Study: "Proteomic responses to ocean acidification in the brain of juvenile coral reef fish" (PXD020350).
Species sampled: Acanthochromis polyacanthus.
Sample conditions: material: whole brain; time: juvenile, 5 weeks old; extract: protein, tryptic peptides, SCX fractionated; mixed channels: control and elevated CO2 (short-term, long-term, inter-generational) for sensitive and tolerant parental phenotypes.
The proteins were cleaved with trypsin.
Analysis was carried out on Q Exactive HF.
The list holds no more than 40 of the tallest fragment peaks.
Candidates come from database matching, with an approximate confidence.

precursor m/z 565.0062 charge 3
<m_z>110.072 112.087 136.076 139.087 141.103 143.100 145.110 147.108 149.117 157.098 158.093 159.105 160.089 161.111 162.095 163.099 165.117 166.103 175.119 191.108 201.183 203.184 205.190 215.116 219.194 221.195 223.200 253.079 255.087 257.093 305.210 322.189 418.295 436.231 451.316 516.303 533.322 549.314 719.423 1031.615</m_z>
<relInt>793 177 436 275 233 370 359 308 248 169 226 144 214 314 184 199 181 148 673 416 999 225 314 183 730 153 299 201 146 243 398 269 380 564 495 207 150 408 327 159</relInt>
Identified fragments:
  175.119 y1 +R
  436.231 y4 +GFG
  549.314 y5 +I
  719.423 y7 +GL
  418.295 b1 +(itraq8)-I
  1031.615 b7
  516.303 b7^2
  158.093 y1-NH3
  215.116 y2-NH3
  112.087 immonium R-NH3
  305.210 cleaved tag
Putative IDs:
- (itraq8)-IRGETLGLIGFGR (99%)
Formula: C69[13C]7H129N22[15N]O20
Calculated monoisotopic mass: 1691.9989 Da
Precursor error: -1.3 ppm
Share of listed intensity explained: 29%
Bond coverage: 6 of 12
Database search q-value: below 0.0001
Precursor neutral mass: 1691.997 Da
Order not fixed by the main ion series: R2-L6, G10-G12